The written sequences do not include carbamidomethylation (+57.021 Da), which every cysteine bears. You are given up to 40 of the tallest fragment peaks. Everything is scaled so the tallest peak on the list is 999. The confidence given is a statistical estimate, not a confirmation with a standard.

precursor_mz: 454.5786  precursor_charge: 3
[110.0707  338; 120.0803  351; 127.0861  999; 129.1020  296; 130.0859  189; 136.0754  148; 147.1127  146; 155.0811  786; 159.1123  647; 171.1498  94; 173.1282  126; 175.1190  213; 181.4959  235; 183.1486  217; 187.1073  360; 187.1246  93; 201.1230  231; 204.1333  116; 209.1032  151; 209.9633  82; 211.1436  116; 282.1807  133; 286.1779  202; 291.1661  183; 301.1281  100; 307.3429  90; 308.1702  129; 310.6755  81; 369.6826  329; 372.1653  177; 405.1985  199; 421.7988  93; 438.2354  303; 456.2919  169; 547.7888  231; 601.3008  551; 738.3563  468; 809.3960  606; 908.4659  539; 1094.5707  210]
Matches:
1. GPISVVAHYFSGK [0.99]
Mods: none
Elemental formula: C64H96N16O17
Explained intensity: 82%
Bond coverage: 10 of 12
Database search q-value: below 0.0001
Organism: Toxoplasma gondii
Measured neutral mass: 1360.714 Da
Order not fixed by the main ion series: G1-P2, S4-V5
Annotated peaks:
[110.0707  338 (immonium H); 120.0803  351 (immonium F); 127.0861  999 (a2); 129.1020  296 (y1-H2O); 130.0859  189 (y1-NH3); 136.0754  148 (immonium Y); 147.1127  146 (y1); 155.0811  786 (b2); 159.1123  647 (unassigned); 171.1498  94 (unassigned); 173.1282  126 (internal IS-CO); 175.1190  213 (unassigned); 181.4959  235 (unassigned); 183.1486  217 (internal PI-CO); 187.1073  360 (y2-NH3); 187.1246  93 (unassigned); 201.1230  231 (internal IS); 204.1333  116 (y2); 209.1032  151 (internal AH); 209.9633  82 (unassigned); 211.1436  116 (internal PI); 282.1807  133 (unassigned); 286.1779  202 (internal SVV); 291.1661  183 (y3); 301.1281  100 (internal HY); 307.3429  90 (unassigned); 308.1702  129 (internal VAH); 310.6755  81 (unassigned); 369.6826  329 (y6(2+)); 372.1653  177 (internal AHY); 405.1985  199 (y7(2+)); 421.7988  93 (unassigned); 438.2354  303 (y4); 456.2919  169 (unassigned); 547.7888  231 (y10(2+)); 601.3008  551 (y5); 738.3563  468 (y6); 809.3960  606 (y7); 908.4659  539 (y8); 1094.5707  210 (y10)]

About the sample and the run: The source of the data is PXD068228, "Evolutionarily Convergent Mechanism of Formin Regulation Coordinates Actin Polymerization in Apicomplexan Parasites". Sample from Toxoplasma gondii ME49. Proteolysis was carried out with trypsin. Recorded on Orbitrap Eclipse.